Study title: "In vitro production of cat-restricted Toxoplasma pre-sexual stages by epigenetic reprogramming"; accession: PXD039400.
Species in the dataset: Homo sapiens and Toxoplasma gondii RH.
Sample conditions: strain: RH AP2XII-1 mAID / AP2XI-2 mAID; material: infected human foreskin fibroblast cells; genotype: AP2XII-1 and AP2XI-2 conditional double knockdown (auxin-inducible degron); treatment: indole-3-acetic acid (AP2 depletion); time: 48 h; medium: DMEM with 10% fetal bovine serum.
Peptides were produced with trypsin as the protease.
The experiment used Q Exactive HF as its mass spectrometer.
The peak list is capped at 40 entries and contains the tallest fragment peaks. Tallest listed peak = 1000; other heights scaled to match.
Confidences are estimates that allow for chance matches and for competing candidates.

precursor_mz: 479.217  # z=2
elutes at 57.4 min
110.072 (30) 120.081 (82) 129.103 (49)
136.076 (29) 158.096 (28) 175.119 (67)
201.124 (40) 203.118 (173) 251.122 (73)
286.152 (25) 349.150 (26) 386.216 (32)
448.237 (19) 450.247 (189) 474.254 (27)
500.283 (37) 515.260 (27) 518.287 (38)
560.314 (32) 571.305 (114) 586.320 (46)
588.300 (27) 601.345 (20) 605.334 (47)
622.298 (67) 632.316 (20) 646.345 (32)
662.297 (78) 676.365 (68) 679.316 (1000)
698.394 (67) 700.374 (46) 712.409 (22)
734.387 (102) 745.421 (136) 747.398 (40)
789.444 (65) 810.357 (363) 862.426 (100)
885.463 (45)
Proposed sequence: FMGGDFQR
Probability correct: 99%
Formula: C42H60N12O12S | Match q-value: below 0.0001 | Order not fixed by the main ion series: G4-D5, F6-Q7
Fragment ions: y1 at 175.119 | y3 at 450.247 | y5 at 622.298 | y6 at 679.316 | y7 at 810.357 | y2-NH3 at 286.152 | y6-NH3 at 662.297 | a2 at 251.122 | imm(F) at 120.081